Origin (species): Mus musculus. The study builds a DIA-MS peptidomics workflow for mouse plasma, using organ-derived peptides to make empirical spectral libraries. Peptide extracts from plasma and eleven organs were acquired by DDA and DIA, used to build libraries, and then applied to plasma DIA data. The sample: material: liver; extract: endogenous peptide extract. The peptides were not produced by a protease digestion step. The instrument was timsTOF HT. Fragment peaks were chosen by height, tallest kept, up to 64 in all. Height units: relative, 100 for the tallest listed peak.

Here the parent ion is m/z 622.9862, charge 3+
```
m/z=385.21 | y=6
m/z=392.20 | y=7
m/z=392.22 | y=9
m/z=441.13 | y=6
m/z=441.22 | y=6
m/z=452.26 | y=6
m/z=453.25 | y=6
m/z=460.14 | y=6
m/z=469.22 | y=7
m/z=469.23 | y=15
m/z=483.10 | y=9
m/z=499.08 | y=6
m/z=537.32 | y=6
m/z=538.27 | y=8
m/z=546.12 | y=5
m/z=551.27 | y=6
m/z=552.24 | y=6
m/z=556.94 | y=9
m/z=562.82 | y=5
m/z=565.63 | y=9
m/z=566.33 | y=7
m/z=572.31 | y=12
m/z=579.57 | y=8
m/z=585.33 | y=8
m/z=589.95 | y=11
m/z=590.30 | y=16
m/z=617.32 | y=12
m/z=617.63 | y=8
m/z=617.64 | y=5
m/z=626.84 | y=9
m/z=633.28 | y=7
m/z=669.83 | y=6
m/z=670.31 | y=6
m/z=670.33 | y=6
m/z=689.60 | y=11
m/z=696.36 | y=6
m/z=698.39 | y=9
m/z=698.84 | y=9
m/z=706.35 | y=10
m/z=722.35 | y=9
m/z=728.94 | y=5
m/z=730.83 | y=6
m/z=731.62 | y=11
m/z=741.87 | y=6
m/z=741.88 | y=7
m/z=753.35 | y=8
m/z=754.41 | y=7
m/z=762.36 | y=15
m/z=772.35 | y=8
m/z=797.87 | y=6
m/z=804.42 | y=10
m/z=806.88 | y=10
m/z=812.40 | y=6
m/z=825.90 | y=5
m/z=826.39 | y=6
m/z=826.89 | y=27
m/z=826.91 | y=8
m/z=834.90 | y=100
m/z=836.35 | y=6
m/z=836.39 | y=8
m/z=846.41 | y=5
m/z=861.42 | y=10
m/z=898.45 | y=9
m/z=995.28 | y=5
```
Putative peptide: VVGEDDKNLNSKVHANQ
Confidence: high, 90%
Close rivals: none found
Modified residues: none | Chemical formula: C77H127N25O29 | Calculated monoisotopic mass: 1865.9232 Da | Mass error: +7.3 ppm | Explained intensity: 27% | Bond coverage: 6 of 16 | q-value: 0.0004 | Source protein: Bile acid-CoA:amino acid N-acyltransferase (Baat, Q91X34) | Location: 323-339
Assigned peaks:
mz,ion
834.90,y15++
589.95,y16+++
626.84,y11++
556.94,y15+++
469.22,y4
392.20,y7++
797.87,y14-NH3++
826.39,y15-NH3++
741.87,y13++
825.90,y15-H2O++